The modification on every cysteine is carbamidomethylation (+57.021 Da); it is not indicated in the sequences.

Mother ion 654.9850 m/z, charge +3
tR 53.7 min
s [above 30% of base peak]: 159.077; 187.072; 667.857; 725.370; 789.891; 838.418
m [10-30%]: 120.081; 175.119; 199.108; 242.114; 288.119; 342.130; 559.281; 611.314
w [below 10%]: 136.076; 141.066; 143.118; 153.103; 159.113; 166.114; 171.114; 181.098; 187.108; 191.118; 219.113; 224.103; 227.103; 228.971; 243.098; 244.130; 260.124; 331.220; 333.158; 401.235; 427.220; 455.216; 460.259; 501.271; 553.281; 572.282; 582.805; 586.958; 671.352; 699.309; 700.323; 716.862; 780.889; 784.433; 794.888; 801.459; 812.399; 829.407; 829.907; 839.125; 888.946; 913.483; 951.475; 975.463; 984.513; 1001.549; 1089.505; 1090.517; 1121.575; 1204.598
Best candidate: DATPEDLGYAELVEERR (99%)
Formula: C83H131N23O32
Intensity explained: 81%
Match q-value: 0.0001
Measured neutral mass: 1961.933 Da
Stretches of unproven order: D1-A2, A10-E11, L12-E14
Interpreted peaks:
y1: 175.119
y2: 331.220
y2^2: 166.114
y3: 460.259
y6: 801.459
y6^2: 401.235
y8^2: 501.271
y9^2: 582.805
y10^2: 611.314
y11^2: 667.857
y12^2: 725.370
y13^2: 789.891
y14^2: 838.418
y14^3: 559.281
y15^2: 888.946
b2: 187.072
b3: 288.119
y4-NH3: 572.282
y5-NH3: 671.352
y6-NH3: 784.433
y7-NH3: 913.483
y8-NH3: 984.513
y10-NH3: 1204.598
y12-NH3^2: 716.862
y13-H2O^2: 780.889
y14-H2O^2: 829.407
y14-NH3^2: 829.907
a2: 159.077
a3: 260.124
int(LG-CO): 143.118
int(LG): 171.114
int(TP-H2O): 181.098
int(TP): 199.108
int(PE): 227.103
int(PED): 342.130
int(PEDL): 455.216
immonium Y: 136.076
Apparently also in the isolation window: FANYLYEMTR, charge 2, m/z 654.31; its peaks: b2 219.113, b3 333.158, y6 812.399, y7 975.463, y8 1089.505

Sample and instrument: Conditions of this sample: organism: Metallosphaera javensis; material: whole cells; treatment: none (host monoculture). Enzyme: trypsin. The instrument was Orbitrap Exploris 480, and the fragmentation method was HCD.